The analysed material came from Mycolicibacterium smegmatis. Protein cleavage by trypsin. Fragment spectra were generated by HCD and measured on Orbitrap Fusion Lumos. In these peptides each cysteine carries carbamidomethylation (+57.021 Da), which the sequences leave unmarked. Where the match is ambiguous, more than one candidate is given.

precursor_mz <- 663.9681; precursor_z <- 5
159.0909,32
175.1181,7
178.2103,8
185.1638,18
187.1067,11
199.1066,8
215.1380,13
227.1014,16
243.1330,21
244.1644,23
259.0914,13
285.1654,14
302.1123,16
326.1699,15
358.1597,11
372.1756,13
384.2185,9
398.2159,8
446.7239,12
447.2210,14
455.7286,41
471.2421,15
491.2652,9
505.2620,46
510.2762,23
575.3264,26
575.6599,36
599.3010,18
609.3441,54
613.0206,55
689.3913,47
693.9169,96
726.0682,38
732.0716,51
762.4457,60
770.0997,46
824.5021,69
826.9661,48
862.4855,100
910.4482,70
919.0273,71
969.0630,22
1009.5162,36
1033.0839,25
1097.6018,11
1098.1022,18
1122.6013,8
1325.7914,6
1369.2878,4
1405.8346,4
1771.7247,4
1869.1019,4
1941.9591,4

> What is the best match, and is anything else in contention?
QRPQVWDVLEEVIAEHPVLLNRAPTLHR
Assignment confidence: confident
Could also be: -

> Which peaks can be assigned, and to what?
y15++ 862.4855
y12++ 693.9169
y16++ 919.0273
b7+ 910.4482
y13++ 762.4457
y16+++ 613.0206
b5+ 609.3441
y19+++ 732.0716
y14++ 826.9661
b8++ 505.2620
b7++ 455.7286
y15+++ iso1 575.6599
b8+ 1009.5162
immonium W 159.0909
y15+++ 575.3264
y18++ 1033.0839
b4+ 510.2762
LE internal 243.1330
y19++ iso1 1098.1022
WD internal 302.1123
VLEE internal 471.2421
b2+ 285.1654
LEE internal 372.1756
EE internal 259.0914
TL internal 215.1380
b7-H2O++ 446.7239
y19++ 1097.6018
EEV internal 358.1597
b9+ 1122.6013
PT internal 199.1066
b6++ 398.2159
y1+ 175.1181

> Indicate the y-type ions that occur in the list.
y1, y12, y13, y14, y15, y16, y18 and y19.